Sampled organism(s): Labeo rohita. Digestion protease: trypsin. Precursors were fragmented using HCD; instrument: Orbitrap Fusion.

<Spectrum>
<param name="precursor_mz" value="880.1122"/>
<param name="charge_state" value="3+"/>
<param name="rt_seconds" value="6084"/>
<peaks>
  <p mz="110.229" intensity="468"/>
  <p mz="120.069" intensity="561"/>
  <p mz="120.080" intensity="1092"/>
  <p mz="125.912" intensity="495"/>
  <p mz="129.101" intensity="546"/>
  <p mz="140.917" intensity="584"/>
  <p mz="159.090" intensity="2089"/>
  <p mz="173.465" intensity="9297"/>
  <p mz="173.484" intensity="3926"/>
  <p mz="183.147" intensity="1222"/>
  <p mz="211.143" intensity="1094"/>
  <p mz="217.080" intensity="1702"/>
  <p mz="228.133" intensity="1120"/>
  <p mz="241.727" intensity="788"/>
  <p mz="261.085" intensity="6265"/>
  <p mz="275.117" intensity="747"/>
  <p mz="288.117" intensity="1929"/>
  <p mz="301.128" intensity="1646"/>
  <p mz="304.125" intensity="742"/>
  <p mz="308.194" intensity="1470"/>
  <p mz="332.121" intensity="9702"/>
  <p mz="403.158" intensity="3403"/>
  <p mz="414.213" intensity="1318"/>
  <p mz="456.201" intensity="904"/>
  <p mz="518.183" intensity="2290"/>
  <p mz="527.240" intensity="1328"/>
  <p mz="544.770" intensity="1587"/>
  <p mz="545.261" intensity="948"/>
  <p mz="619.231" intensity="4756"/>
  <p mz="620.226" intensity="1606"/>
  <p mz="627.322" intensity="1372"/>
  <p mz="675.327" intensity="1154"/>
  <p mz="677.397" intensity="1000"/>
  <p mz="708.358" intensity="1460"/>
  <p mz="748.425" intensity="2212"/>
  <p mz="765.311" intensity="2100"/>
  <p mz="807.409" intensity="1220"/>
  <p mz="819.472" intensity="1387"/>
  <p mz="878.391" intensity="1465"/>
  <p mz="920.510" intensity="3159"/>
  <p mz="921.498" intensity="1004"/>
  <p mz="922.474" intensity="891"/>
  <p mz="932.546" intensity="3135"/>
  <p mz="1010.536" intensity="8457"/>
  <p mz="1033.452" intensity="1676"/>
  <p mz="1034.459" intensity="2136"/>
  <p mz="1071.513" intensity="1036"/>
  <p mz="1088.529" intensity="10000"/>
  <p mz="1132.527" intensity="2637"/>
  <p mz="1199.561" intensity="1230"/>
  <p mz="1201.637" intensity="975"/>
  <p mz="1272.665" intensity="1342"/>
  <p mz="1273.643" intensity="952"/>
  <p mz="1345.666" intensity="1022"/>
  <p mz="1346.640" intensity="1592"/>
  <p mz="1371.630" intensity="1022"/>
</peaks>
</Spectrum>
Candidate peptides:
1. YN(-nh3)AADTPPLLQQAALPLLTNDQC(cam)K 0.40
Ion assignments: {"1088.529": "y9", "332.121": "b3", "1010.536": "y18++", "261.085": "b2", "619.231": "b6", "403.158": "b4", "518.183": "b5", "765.311": "y6", "288.117": "ADT internal", "217.080": "DT internal", "544.770": "y9++", "308.194": "PPL internal", "878.391": "y7", "183.147": "PL-CO internal", "211.143": "PL internal", "1071.513": "y9-NH3", "677.397": "PPLLQQ internal", "304.125": "a3", "129.101": "y1-H2O"}